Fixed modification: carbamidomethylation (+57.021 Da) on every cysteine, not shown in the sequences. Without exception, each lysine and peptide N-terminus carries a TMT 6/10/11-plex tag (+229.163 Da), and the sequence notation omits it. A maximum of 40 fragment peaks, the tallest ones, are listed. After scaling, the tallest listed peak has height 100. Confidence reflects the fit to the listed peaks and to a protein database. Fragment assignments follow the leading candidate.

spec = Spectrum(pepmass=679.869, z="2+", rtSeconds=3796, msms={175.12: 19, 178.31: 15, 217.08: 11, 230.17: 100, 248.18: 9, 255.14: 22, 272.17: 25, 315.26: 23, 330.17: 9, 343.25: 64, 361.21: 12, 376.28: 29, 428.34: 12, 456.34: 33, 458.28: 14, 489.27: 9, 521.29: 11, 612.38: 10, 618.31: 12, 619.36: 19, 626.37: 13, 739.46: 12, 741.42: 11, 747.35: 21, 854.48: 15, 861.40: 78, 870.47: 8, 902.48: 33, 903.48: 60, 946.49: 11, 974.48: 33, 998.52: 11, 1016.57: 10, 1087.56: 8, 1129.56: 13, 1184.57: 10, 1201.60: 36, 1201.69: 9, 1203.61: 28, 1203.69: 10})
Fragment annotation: 175.12 (y1), 272.17 (y2), 612.38 (y5), 741.42 (y6), 870.47 (y7), 998.52 (y8), 361.21 (b1), 489.27 (b2), 618.31 (b3), 747.35 (b4), 861.40 (b5), 974.48 (b6), 1087.56 (b7), 255.14 (y2-NH3), 946.49 (a6), 230.17 (intact tag)
Best hit: MQEENIIPR
Reliability: 0.99
Modifications: only the fixed ones; Calculated mass: 1357.7227 Da; Intensity explained: 44%; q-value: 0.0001; From protein: Leucine-rich PPR motif-containing protein, mitochondrial (Lrpprc, Q6PB66); Protein positions: 980-988; Species: Mus musculus; Neutral mass: 1357.723 Da; Residues whose order the peaks leave open: none

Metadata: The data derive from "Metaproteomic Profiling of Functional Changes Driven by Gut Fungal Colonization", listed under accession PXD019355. The specimen is from Mus musculus. Conditions of this sample: material: jejunal tissue. Digestion protease: trypsin. Precursors were fragmented using HCD; instrument: Orbitrap Fusion Lumos.